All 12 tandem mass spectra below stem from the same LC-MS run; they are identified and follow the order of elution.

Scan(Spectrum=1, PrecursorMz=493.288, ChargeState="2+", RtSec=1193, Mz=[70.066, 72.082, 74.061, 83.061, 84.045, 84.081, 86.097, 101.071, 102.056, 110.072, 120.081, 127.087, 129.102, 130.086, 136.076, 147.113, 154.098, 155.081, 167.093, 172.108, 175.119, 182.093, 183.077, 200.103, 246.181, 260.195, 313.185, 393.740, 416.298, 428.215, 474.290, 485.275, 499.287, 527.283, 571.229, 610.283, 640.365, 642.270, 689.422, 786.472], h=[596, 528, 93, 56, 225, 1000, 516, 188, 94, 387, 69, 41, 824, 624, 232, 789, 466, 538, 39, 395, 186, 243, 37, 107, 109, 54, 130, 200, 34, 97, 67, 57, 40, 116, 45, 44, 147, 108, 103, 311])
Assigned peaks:
mz,ion
70.066,Imm-P
72.082,Imm-V
84.045,Imm-Q-NH3
84.081,Imm-K-NH3
86.097,Imm-L/I
101.071,a(1)
129.102,y(1)-H2O
130.086,y(1)-NH3
147.113,y(1)
172.108,a(2)
182.093,b(2)-H2O
183.077,b(2)-NH3
200.103,b(2)
260.195,y(2)
313.185,int(PSK)
393.740,y(7)^2
428.215,int(PSKD)
474.290,y(4)
527.283,int(PSKDV)
610.283,b(6)-NH3
640.365,int(PSKDVL)
689.422,y(6)
786.472,y(7)
Sequence: QAPSKDVLK (almost certain)
Calculated monoisotopic mass: 984.5604 Da | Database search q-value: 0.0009 | Residues the ladder does not order: Q1-A2, S4-K5, D6-V7

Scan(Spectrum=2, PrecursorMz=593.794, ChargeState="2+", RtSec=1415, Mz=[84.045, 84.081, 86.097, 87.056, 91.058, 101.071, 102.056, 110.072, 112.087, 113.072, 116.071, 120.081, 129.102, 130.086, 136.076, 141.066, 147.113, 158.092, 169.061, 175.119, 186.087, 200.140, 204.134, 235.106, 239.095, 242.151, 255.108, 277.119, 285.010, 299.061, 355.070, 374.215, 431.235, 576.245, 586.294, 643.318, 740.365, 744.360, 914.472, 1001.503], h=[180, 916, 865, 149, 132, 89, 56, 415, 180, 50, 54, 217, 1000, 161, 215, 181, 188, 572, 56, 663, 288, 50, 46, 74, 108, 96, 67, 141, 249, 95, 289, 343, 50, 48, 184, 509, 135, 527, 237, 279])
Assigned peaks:
mz,ion
84.045,Imm-Q-NH3
86.097,Imm-L/I
87.056,a(1)
101.071,Imm-Q
112.087,Imm-R-NH3
158.092,a(2)
169.061,b(2)-NH3
175.119,y(1)
186.087,b(2)
255.108,b(3)-H2O
374.215,y(3)
586.294,y(5)
643.318,y(6)
744.360,y(7)
914.472,y(9)
1001.503,y(10)
Sequence: NASGLTGPDAQR (almost certain)
Calculated monoisotopic mass: 1185.5738 Da | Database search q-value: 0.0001 | Residues the ladder does not order: N1-A2, G4-L5, P8-D9, A10-Q11

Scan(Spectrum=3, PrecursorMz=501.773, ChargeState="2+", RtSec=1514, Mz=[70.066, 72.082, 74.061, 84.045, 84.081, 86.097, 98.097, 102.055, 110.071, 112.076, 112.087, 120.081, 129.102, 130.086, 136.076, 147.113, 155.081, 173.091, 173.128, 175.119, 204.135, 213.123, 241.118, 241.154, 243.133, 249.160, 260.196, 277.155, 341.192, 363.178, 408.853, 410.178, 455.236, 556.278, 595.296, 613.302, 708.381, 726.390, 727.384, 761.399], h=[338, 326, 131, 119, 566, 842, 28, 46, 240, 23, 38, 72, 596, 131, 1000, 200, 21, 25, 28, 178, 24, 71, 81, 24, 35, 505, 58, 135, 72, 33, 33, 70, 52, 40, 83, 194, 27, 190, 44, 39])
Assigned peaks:
mz,ion
74.061,Imm-T
84.081,Imm-K-NH3
86.097,Imm-L/I
110.071,Imm-H
129.102,y(1)-H2O
130.086,y(1)-NH3
136.076,Imm-Y
147.113,y(1)
204.135,y(2)
249.160,a(2)
277.155,b(2)
341.192,y(3)
455.236,y(5)
556.278,y(6)
595.296,y(7)-H2O
613.302,y(7)
708.381,y(8)-H2O
726.390,y(8)
Sequence: YLIGTGGHGK (almost certain)
Calculated monoisotopic mass: 1001.5294 Da | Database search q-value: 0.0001 | Residues the ladder does not order: Y1-L2

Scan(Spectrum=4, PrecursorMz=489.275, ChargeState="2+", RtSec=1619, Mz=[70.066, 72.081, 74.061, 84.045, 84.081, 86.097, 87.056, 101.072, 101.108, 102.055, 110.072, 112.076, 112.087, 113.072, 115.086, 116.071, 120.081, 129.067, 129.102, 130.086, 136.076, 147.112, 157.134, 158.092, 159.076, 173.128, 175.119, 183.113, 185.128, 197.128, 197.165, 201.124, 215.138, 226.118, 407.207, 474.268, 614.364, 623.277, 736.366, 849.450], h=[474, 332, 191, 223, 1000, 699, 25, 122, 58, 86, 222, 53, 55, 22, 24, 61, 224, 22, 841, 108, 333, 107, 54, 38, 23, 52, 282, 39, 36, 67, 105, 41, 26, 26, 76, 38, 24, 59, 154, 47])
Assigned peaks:
mz,ion
74.061,Imm-T
84.081,Imm-K-NH3
86.097,Imm-L/I
101.108,a(1)
112.087,Imm-R-NH3
158.092,y(1)-NH3
175.119,y(1)
407.207,y(3)
623.277,y(5)
736.366,y(6)
849.450,y(7)
Sequence: KILTDMTR (almost certain)
Calculated monoisotopic mass: 976.5376 Da | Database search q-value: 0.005 | Residues the ladder does not order: T4-D5, M6-T7

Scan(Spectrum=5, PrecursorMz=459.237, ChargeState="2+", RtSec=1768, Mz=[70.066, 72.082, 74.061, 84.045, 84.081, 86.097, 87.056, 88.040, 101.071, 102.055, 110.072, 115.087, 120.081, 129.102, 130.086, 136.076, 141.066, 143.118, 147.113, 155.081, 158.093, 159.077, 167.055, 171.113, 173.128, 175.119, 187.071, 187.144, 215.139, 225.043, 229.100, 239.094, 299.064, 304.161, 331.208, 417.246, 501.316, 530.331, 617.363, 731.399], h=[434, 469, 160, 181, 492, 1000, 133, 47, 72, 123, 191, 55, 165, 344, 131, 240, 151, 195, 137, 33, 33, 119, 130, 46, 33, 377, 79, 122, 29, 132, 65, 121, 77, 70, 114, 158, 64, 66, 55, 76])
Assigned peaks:
mz,ion
84.045,Imm-E-H2O
86.097,Imm-L/I
87.056,Imm-N
88.040,Imm-D
102.055,Imm-E
158.093,y(1)-NH3
159.077,a(2)
175.119,y(1)
187.071,b(2)
304.161,y(2)
417.246,y(3)
530.331,y(4)
617.363,y(5)
731.399,y(6)
Sequence: ADNSLLER (almost certain)
Calculated monoisotopic mass: 916.4614 Da | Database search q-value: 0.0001 | Residues the ladder does not order: A1-D2

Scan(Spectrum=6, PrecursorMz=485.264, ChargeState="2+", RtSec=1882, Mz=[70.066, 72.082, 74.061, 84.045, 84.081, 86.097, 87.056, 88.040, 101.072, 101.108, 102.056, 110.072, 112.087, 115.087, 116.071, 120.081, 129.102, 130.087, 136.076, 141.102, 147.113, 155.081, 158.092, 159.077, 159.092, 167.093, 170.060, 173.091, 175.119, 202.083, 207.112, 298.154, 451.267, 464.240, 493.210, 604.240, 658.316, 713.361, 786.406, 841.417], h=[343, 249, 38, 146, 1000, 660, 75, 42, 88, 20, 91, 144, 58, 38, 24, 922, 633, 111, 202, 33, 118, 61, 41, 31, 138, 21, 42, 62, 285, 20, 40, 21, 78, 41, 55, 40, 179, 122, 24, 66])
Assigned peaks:
mz,ion
84.045,Imm-Q-NH3
84.081,Imm-K-NH3
86.097,Imm-L/I
88.040,Imm-D
101.072,Imm-Q
101.108,a(1)
112.087,Imm-R-NH3
120.081,Imm-F
136.076,Imm-Y
158.092,y(1)-NH3
175.119,y(1)
451.267,y(3)
713.361,y(5)
841.417,y(6)
Sequence: KQFDYIR (highly likely)
Calculated monoisotopic mass: 968.5080 Da | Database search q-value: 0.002 | Residues the ladder does not order: F3-D4, Y5-I6

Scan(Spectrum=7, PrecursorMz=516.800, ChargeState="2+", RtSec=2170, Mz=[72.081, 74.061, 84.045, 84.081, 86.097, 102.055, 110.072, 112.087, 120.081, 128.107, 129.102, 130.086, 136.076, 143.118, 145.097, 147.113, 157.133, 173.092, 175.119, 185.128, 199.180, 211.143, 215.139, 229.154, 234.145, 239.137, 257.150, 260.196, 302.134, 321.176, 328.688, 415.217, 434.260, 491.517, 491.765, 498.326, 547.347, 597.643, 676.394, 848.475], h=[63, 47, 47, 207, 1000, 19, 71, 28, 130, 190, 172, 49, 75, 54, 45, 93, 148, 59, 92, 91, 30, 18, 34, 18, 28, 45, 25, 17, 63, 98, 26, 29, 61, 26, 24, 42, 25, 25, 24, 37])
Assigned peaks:
mz,ion
74.061,Imm-T
84.045,Imm-E-H2O
84.081,Imm-K-NH3
86.097,Imm-L/I
102.055,Imm-E
129.102,y(1)-H2O
130.086,y(1)-NH3
145.097,int(AT-CO)
147.113,y(1)
157.133,a(2)
173.092,int(AT)
185.128,b(2)
234.145,y(2)
302.134,int(TAE)
321.176,y(3)
415.217,int(TAEI)
434.260,y(4)
547.347,y(5)
676.394,y(6)
848.475,y(8)
Sequence: IATAEIISSK (almost certain)
Calculated monoisotopic mass: 1031.5863 Da | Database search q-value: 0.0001 | Residues the ladder does not order: I1-A2, T3-A4

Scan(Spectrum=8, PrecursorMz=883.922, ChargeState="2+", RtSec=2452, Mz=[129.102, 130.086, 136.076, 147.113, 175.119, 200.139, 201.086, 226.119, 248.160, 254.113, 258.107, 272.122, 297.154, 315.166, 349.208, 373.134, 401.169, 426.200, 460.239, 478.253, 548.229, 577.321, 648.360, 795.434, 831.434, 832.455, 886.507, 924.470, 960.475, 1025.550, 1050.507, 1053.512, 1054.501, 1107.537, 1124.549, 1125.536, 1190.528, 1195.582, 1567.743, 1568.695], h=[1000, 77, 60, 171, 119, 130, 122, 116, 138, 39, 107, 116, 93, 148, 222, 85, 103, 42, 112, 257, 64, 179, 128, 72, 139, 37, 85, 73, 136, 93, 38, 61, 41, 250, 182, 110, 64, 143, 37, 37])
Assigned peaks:
mz,ion
129.102,y(1)-H2O
130.086,y(1)-NH3
147.113,y(1)
200.139,b(2)
201.086,int(AE)
248.160,y(2)
254.113,int(AAE-H2O)
258.107,int(EQ)
272.122,int(AAE)
297.154,b(3)-H2O
315.166,b(3)
349.208,y(3)
373.134,int(DEQ)
401.169,int(AAEE)
426.200,b(4)-H2O
460.239,y(4)-H2O
478.253,y(4)
577.321,y(5)
648.360,y(6)
795.434,y(7)
924.470,y(8)
1053.512,y(9)
1107.537,y(10)-NH3
1124.549,y(10)
1190.528,b(11)
1195.582,y(11)
1567.743,y(14)
Sequence: AKDEQAAEEFAVETTK (almost certain)
Calculated monoisotopic mass: 1765.8370 Da | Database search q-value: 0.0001 | Residues the ladder does not order: A1-K2, E4-Q5

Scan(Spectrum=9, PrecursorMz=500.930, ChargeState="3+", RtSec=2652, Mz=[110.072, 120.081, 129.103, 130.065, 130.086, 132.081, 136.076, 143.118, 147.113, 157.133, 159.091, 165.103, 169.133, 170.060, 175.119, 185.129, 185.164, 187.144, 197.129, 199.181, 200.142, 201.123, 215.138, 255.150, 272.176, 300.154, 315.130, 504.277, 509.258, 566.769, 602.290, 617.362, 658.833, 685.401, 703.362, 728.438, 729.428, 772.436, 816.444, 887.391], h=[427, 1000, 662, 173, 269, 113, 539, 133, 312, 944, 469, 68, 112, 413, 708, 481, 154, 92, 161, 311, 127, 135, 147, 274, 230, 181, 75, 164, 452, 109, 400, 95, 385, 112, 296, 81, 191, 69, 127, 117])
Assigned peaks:
mz,ion
157.133,a(2)
175.119,y(1)
185.129,b(2)
300.154,int(LAD)
509.258,y(8)^2
566.769,y(9)^2
602.290,y(10)^2
658.833,y(11)^2
887.391,y(7)-NH3
Sequence: ALLADLTENDNRR (highly likely)
Calculated monoisotopic mass: 1499.7692 Da | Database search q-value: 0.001 | Residues the ladder does not order: A1-L2, L6-R12

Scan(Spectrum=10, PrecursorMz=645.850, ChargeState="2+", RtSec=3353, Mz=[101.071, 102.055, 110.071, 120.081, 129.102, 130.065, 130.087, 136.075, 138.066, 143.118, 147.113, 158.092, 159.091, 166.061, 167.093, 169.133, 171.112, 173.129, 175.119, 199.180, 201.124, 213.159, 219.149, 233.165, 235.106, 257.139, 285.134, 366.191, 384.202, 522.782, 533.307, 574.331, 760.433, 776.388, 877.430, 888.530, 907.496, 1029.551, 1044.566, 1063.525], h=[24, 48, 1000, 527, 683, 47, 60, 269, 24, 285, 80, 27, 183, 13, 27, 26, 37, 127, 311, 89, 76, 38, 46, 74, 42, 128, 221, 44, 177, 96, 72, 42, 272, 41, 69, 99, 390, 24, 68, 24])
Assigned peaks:
mz,ion
110.071,Imm-H
120.081,Imm-F
158.092,y(1)-NH3
173.129,int(SI-CO)
175.119,y(1)
201.124,int(SI)
219.149,a(2)
257.139,int(FH-CO)
285.134,int(FH)
366.191,b(3)-H2O
384.202,b(3)
522.782,y(9)^2
533.307,y(5)
760.433,y(7)
907.496,y(8)
1044.566,y(9)
Sequence: VFHFNLASSIR (almost certain)
Calculated monoisotopic mass: 1289.6881 Da | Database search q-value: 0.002 | Residues the ladder does not order: V1-F2, N5-L6, A7-I10

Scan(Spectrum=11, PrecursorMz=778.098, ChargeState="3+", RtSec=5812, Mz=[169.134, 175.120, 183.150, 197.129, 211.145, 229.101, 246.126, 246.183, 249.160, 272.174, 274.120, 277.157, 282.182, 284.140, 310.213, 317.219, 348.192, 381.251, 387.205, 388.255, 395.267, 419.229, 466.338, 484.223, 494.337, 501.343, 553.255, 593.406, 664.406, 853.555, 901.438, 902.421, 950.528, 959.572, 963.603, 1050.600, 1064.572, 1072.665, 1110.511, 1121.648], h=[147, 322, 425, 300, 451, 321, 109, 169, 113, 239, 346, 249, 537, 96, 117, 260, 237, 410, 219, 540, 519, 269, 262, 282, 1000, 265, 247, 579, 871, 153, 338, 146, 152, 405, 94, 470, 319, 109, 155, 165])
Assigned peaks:
mz,ion
169.134,a(2)
183.150,int(PI-CO)
197.129,b(2)
211.145,int(PI)
246.126,int(SW-CO)
246.183,y(2)
249.160,int(LY-CO)
274.120,int(SW)
277.157,int(LY)
282.182,int(PIA)
310.213,b(3)
317.219,y(3)
348.192,int(YIA)
381.251,b(4)
387.205,int(SWL)
388.255,y(4)
395.267,int(PIAL)
419.229,int(YIAA)
466.338,a(5)
494.337,b(5)
501.343,y(5)
593.406,b(6)
664.406,y(6)
950.528,b(10)
1050.600,y(9)
1064.572,b(11)
1121.648,y(10)
Sequence: VPIALVGENGNFASWLYIAAVK (almost certain)
Calculated monoisotopic mass: 2331.2627 Da | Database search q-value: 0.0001 | Residues the ladder does not order: V1-P2, G7-G10, S14-L16, V21-K22

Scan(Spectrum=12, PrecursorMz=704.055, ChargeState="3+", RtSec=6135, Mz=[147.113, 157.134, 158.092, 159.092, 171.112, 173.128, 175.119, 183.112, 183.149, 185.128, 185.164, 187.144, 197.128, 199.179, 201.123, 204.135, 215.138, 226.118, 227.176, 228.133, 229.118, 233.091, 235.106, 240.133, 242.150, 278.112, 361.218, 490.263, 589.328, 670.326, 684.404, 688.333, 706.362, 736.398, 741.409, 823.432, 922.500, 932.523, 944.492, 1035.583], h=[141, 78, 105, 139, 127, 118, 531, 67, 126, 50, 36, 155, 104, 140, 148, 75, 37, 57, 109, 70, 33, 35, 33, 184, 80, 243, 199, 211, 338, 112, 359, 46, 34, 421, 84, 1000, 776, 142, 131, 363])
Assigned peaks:
mz,ion
157.134,int(AL-CO)
158.092,y(1)-NH3
171.112,int(LG)
173.128,int(SL-CO)
175.119,y(1)
183.112,int(SL-H2O)
185.128,int(AL)
199.179,int(LI-CO)
201.123,int(SL)
227.176,int(LI)
228.133,int(NL)
229.118,int(VE)
235.106,int(SF)
242.150,int(ALG)
278.112,b(2)
361.218,y(3)
490.263,y(4)
589.328,y(5)
688.333,b(7)-NH3
736.398,y(6)
823.432,y(7)
922.500,y(8)
944.492,b(10)-H2O
1035.583,y(9)
Sequence: YNLGSVALGSLIVSFVESVR (highly likely)
Calculated monoisotopic mass: 2109.1470 Da | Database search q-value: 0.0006 | Residues the ladder does not order: Y1-N2, L3-L11, S18-V19

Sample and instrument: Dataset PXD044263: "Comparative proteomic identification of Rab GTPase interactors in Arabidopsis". The sample material stems from Arabidopsis thaliana. Conditions of this sample: strain: Col-0; material: roots; treatment: naphthyl acetic acid; dose: 5 µM; time: 3 days after treatment (17 days growth); medium: 0.3x Murashige and Skoog, 1% sucrose, liquid; extract: anti-GFP co-immunoprecipitation of crosslinked microsomes. Digestion was done with trypsin. These spectra were measured on Q Exactive.